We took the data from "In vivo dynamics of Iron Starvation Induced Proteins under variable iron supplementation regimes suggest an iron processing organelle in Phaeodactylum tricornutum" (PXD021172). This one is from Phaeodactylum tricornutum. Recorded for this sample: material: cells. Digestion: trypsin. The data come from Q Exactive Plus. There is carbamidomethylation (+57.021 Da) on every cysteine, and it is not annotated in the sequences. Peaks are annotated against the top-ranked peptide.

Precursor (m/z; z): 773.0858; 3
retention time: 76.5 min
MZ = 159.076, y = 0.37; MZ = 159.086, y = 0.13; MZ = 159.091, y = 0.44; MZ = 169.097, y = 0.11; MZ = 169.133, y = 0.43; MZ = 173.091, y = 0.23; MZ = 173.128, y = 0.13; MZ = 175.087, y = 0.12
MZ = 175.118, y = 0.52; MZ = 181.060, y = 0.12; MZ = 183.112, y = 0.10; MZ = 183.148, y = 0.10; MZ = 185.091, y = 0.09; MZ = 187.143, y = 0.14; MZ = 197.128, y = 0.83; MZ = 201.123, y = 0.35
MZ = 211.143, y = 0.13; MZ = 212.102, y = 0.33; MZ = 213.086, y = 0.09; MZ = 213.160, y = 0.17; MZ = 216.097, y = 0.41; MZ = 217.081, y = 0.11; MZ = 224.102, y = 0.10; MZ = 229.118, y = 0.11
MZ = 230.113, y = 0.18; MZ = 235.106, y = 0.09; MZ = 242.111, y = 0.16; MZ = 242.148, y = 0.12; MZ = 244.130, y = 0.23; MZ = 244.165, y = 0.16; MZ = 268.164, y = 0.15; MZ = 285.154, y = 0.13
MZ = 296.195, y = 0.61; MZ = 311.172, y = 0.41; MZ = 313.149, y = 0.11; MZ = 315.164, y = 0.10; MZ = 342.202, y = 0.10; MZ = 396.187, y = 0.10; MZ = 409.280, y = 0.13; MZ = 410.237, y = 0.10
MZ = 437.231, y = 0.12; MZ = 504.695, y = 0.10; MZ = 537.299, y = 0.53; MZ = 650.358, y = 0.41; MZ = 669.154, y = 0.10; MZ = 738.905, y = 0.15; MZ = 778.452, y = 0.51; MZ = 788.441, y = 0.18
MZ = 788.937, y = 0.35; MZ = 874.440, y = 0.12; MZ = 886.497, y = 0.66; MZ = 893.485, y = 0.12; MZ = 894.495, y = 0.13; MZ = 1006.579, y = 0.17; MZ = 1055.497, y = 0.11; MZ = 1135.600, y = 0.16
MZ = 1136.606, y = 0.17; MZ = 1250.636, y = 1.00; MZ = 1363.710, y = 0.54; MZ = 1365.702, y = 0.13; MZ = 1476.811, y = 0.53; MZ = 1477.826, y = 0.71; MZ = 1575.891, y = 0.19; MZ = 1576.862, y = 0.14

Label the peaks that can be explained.
173.091 → b2
175.118 → y1
212.102 → b3-H2O
216.097 → internal-GTG
230.113 → b3
296.195 → internal-PVV
311.172 → internal-NPV
313.149 → b4-H2O
342.202 → internal-LID
409.280 → internal-PVVL
410.237 → internal-NPVV
650.358 → y6
738.905 → y13^2
778.452 → y7
788.441 → y14^2
788.937 → y14^2 iso1
886.497 → y16^2
893.485 → y8
894.495 → y8 iso1
1006.579 → y9
1135.600 → y10
1136.606 → y10 iso1
1250.636 → y11
1363.710 → y12
1476.811 → y13
1477.826 → y13 iso1
1575.891 → y14

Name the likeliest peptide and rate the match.
ATGTTNPVVLIDEIDKLGTGFR [near certain, 99%]